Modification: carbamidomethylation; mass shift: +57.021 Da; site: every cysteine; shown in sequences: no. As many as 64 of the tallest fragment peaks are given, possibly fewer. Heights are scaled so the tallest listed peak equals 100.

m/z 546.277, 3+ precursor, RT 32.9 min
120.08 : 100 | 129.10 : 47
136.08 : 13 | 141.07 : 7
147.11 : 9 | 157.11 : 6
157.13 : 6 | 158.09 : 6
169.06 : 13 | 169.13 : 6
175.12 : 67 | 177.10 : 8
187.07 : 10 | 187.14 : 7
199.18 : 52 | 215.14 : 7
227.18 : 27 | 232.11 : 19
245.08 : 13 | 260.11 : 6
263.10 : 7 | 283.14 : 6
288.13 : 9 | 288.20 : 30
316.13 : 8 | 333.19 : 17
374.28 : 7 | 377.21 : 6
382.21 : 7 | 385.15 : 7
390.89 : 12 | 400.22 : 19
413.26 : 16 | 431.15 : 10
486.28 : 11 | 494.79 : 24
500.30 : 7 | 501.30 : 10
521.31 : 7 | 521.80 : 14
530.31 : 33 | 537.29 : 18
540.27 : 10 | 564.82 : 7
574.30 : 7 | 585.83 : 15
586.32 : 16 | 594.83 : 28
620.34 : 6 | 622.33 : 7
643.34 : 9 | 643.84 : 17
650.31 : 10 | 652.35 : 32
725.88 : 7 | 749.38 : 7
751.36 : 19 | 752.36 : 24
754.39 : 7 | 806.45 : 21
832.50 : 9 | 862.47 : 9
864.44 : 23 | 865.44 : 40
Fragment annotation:
y1 175.12
y7^2 413.26
y8^2 494.79
y9^2 530.31
y10^2 594.83
y11^2 652.35
y12^2 725.88
y13^2 754.39
b2 187.07
y1-18 157.11
y1-17 158.09
y8-17^2 486.28
y9-17^2 521.80
y10-18^2 585.83
y10-17^2 586.32
y11-18^2 643.34
y11-17^2 643.84
b2-18 169.06
b3-18 316.13
b4-18 431.15
precursor-18^3 540.27
int(DE) 245.08
int(FD) 263.10
imm F 120.08
imm Y 136.08
Best match: EGFDEAYGARPLRR
ID confidence: 99%
Next best: none in contention
Modifications: none | Share of listed intensity explained: 47% | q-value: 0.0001 | Observed mass: 1635.809 Da | Stretches of unproven order: G8-R13

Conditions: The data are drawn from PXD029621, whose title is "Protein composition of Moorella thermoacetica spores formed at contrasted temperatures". The sample comes from Moorella thermoacetica ATCC 39073. Sample details: strain: ATCC 39073; material: spores; treatment: sporulation at 55 °C; medium: meat liver agar; extract: total spore protein extract. The protein sample was treated with trypsin for digestion. Precursors were fragmented using HCD; instrument: Exactive Plus.